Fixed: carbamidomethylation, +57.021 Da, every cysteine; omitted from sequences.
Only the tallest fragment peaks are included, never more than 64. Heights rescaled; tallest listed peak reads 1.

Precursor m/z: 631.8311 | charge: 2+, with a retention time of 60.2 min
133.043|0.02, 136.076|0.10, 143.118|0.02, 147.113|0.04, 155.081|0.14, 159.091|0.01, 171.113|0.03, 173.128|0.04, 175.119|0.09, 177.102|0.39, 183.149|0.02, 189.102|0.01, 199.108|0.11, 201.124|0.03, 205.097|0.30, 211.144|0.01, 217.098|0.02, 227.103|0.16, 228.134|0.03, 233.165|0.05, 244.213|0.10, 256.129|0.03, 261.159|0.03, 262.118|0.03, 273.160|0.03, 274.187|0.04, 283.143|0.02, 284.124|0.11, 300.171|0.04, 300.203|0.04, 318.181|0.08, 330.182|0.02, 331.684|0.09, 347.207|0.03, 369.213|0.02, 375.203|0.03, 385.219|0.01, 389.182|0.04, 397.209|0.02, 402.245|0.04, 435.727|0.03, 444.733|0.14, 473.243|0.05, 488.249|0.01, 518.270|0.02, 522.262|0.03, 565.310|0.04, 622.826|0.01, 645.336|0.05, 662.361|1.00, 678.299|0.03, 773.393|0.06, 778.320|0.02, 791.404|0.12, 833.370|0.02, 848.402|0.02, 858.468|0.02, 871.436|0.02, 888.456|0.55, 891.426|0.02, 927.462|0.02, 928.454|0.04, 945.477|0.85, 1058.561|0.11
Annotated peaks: 175.12 y1 +R, 274.19 y2 +V, 402.25 y3 +Q, 565.31 y4 +Y, 662.36 y5 +P, 331.68 y5 2+, 791.40 y6 +E, 888.46 y7 +P, 444.73 y7 2+, 945.48 y8 +G, 473.24 y8 2+, 1058.56 y9 +L, 205.10 b2 +GF, 318.18 b3 +L, 375.20 b4 +G, 385.22 y3-NH3, 645.34 y5-NH3, 773.39 y6-H2O, 871.44 y7-NH3, 435.73 y7-H2O 2+, 927.46 y8-H2O, 928.45 y8-NH3, 300.17 b3-H2O, 177.10 a2, 347.21 a4, 622.83 p-H2O 2+, 143.12 LG-CO internal, 155.08 GP internal, 171.11 LG internal, 199.11 PE-CO internal, 227.10 PE internal, 228.13 QV internal, 233.17 FL-CO internal, 261.16 FL internal, 284.12 GPE internal, 389.18 PYQ internal, 397.21 LGPE internal, 488.25 PYQV internal, 136.08 imm Y
Best hit: GFLGPEPYQVR
Match probability: 99%
Mass error: +1.7 ppm | Explained intensity: 88% | Backbone bonds with an ion: 9 of 10 | Source protein: Peptidase C1A papain C-terminal domain-containing protein (EHI_127030, C4LWX8) | Residues: 490-500

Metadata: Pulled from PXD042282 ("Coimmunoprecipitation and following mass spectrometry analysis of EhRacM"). organism=Entamoeba histolytica HM-1:IMSS. Proteins were subjected to digestion with trypsin. For these measurements the instrument was Orbitrap Fusion Lumos.